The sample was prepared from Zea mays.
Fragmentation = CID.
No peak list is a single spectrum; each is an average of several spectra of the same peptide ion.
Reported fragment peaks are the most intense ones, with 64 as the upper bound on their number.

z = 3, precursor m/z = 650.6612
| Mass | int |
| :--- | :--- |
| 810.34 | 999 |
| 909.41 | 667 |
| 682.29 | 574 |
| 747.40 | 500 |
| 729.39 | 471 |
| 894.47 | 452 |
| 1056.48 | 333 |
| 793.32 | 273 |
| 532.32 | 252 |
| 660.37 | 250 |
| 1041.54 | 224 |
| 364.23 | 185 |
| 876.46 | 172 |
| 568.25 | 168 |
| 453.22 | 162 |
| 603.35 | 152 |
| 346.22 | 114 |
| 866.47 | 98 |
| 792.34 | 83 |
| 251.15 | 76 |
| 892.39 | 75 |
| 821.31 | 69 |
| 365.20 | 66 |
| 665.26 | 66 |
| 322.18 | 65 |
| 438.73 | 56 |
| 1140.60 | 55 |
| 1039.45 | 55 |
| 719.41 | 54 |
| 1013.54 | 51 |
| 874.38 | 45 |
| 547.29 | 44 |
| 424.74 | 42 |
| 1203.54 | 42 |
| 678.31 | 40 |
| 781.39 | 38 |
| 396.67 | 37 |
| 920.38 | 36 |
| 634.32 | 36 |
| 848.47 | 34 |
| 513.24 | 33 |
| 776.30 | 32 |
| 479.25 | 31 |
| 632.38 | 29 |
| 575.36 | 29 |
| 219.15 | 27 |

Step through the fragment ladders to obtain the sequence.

The precursor is at m/z 650.6612, its charge is 3+, and its neutral mass is 1948.962 Da.

Here is the y series, read from the C-terminus and starting from water plus a proton (19.018):
y2 322.18: +303.16 = a gap consistent with F + R
y3 453.22: +131.04 = M
y4 568.25: +115.03 = D
y5 682.29: +114.04 = N
y6 810.34: +128.05 = Q
y7 909.41: +99.07 = V
y8 1056.48: +147.07 = F
y9 1203.54: +147.06 = F
End of the y ladder to MH+: 746.43 = an unresolved gap

b series, N-terminal end first, starting from the mass of a proton (1.007):
b2 251.15: +250.14 = a gap consistent with H + L/I
b3 364.23: +113.08 = L/I
b5 532.32: +168.09 = a gap consistent with A + P
b6 603.35: +71.03 = A
b7 660.37: +57.02 = G
b8 747.40: +87.03 = S
b9 894.47: +147.07 = F
b10 1041.54: +147.07 = F
b11 1140.60: +99.06 = V

These steps get as far as (250.14 Da)L(168.09 Da)AGSFFVQNDM(303.16 Da), leaving the gaps open. Any L could be I.

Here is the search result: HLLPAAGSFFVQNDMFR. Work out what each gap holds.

HL accounts for the 250.14 gap (calc. 250.143).
PA accounts for the 168.09 gap (calc. 168.090).
FR accounts for the 303.16 gap (calc. 303.170).
Calculated mass 1948.962 Da; observed 1948.962 Da.

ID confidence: 0.99
Interpreted peaks:
810.34,y6
909.41,y7
682.29,y5
747.40,b8
729.39,b8-H2O
894.47,b9
1056.48,y8
793.32,y6-NH3
532.32,b5
660.37,b7
1041.54,b10
364.23,b3
876.46,b9-H2O
568.25,y4
453.22,y3
603.35,b6
346.22,b3-H2O
866.47,a9
792.34,y6-H2O
251.15,b2
892.39,y7-NH3
365.20,b8-H2O²⁺
665.26,y5-NH3
322.18,y2
438.73,b9-H2O²⁺
1140.60,b11
1039.45,y8-NH3
719.41,a8
1013.54,a10
1203.54,y9
396.67,y6-H2O²⁺
632.38,a7
575.36,a6